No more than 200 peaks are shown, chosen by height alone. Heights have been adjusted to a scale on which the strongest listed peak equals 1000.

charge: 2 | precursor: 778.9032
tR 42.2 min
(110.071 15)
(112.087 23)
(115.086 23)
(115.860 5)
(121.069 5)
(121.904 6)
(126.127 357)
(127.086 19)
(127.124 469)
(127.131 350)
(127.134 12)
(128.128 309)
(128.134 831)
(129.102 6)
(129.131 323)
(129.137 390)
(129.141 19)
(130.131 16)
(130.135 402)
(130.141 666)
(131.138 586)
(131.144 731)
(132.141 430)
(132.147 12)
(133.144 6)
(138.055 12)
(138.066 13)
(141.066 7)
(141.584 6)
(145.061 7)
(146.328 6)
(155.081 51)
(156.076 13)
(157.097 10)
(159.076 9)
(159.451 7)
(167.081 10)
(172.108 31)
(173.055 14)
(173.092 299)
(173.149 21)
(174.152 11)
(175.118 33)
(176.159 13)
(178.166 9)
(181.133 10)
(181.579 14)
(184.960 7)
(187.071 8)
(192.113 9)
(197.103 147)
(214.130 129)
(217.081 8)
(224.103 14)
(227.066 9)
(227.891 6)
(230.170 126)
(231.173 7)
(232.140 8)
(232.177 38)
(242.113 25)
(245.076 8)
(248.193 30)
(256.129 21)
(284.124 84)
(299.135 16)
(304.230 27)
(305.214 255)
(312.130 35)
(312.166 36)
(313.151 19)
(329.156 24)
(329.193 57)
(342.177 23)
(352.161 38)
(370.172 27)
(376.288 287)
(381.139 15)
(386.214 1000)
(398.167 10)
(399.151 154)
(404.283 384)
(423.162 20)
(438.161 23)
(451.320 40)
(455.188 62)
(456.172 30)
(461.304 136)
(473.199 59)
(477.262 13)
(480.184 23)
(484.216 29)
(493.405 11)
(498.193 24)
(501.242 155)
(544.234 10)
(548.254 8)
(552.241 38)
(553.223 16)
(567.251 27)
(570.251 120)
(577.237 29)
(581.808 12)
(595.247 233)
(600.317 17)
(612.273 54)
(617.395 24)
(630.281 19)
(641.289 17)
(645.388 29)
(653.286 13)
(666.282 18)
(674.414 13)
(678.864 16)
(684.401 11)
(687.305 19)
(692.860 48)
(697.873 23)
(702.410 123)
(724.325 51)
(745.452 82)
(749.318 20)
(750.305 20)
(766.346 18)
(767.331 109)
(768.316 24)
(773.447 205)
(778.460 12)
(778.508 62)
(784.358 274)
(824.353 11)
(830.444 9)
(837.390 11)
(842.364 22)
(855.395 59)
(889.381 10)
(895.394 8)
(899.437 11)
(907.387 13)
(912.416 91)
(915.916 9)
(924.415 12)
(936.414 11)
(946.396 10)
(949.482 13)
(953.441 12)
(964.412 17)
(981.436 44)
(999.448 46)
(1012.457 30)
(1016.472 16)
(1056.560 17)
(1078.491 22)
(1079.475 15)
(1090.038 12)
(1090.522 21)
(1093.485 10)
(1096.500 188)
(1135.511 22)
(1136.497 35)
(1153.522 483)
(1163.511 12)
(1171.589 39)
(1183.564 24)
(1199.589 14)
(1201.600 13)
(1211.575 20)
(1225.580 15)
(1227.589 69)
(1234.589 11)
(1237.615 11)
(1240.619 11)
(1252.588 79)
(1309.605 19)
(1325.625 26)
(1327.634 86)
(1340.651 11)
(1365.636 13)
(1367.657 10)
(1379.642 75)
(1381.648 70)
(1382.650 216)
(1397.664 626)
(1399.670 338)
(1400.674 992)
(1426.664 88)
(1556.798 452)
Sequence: [+304.2071]-VGPSGAPGEDGRPG
ID confidence: confident, 99%
Lower-ranked matches: none close
Formula: C59[13C]7H106N18[15N]2O23
Calculated monoisotopic mass: 1555.7915 Da
Matched intensity: 70%
Bonds covered: 12 of 13
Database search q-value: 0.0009
From protein: Collagen alpha-1(II) chain (Col2a1, P28481)
Location: 575-588
Explained peaks: 386.214 [y4], 128.134 [reporter], 131.144 [reporter], 130.141 [reporter], 131.138 [reporter], 1153.522 [y13], 127.124 [reporter], 1556.798 [prec], 132.141 [reporter], 130.135 [reporter], 129.137 [reporter], 404.283 [b1], 126.127 [reporter], 127.131 [reporter], 129.131 [reporter], 128.128 [reporter], 173.092 [y2], 376.288 [a1], 784.358 [y8], 305.214 [whole tag], 773.447 [b6], 1096.500 [y12], 501.242 [y5], 399.151 [PGED internal], 461.304 [b2], 214.130 [GR internal], 702.410 [b5], 767.331 [y8-NH3], 912.416 [y10], 284.124 [PGE internal], 745.452 [a6], 855.395 [y9], 329.193 [y3], 612.273 [y6-H2O], 155.081 [y2-H2O], 692.860 [b12²⁺], 999.448 [y11], 981.436 [y11-H2O], 1171.589 [b10], 312.166 [y3-NH3], 1136.497 [y13-NH3], 456.172 [PGEDG internal], 484.216 [y5-NH3], 645.388 [b4], 242.113 [GPS internal], 329.156 [DGR internal], 617.395 [a4], 112.087 [Imm-R-NH3], 1135.511 [y13-H2O], 1078.491 [y12-H2O], 687.305 [y7], 630.281 [y6], 313.151 [PSGA internal], 129.141 [reporter], 766.346 [y8-H2O], 1056.560 [b9], 299.135 [GPSG internal], 130.131 [reporter], 1079.475 [y12-NH3], 173.055 [DG internal], 224.103 [GPS-H2O internal], 674.414 [a5], 127.134 [reporter], 132.147 [reporter], 837.390 [y9-H2O], 684.401 [b5-H2O], 227.066 [ED-H2O internal], 159.076 [GE-CO internal], 895.394 [y10-NH3], 245.076 [ED internal], 187.071 [GE internal], 217.081 [ED-CO internal], 145.061 [SG internal], 133.144 [reporter]

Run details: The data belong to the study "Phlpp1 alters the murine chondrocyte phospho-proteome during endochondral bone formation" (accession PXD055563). Species sampled: Mus musculus. Sample details: material: chondrocytes; extract: total protein (unenriched); fraction: 05. The proteins underwent trypsin digestion. Instrument used: Orbitrap Fusion Lumos.